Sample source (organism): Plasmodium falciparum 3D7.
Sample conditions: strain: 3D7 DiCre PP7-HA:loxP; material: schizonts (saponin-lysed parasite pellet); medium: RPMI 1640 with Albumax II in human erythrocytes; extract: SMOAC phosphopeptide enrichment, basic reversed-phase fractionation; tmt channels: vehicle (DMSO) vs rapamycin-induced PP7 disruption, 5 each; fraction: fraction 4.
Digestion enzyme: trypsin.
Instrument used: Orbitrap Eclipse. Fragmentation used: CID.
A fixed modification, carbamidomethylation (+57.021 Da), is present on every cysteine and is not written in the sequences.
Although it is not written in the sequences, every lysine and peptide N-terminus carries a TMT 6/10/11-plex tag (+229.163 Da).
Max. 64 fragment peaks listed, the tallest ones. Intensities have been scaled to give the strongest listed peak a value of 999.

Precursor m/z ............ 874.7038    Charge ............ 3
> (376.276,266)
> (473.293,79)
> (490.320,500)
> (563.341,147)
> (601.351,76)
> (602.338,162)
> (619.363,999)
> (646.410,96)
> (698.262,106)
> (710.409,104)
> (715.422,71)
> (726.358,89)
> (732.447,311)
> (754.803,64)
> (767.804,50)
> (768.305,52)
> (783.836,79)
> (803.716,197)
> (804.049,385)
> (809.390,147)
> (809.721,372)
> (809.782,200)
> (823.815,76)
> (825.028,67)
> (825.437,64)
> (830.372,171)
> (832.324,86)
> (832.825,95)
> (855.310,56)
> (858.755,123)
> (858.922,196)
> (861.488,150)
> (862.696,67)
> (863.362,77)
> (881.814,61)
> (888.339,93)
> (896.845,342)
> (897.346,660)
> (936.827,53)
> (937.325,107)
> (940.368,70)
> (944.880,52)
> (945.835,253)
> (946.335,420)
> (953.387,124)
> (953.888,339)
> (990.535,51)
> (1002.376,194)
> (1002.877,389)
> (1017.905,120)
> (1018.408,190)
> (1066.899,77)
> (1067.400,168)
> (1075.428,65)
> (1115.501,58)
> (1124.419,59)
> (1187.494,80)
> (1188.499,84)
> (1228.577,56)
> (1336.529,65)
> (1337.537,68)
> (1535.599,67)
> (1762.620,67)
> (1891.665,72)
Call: FSVFDS(ph)DDNS(ph)EEEIENK [0.99]
Formula: C100[13C]8H164N22[15N]2O47P2
Calculated mass: 2621.0865 Da
Matched intensity: 30%
Species: Plasmodium falciparum
Order not shown by the fragments: F1-V3, S6-N9, S10-E11
What each peak is: y_1 = 376.28; y_2-NH3 = 473.29; y_2 = 490.32; b_3 = 563.34; y_3-H2O = 601.35; y_3-NH3 = 602.34; y_3 = 619.36; b_4 = 710.41; y_4-NH3 = 715.42; y_4 = 732.45; b_5 = 825.44; y_5 = 861.49; y_6 = 990.54; b_9 = 1336.53; b_9 M+1 = 1337.54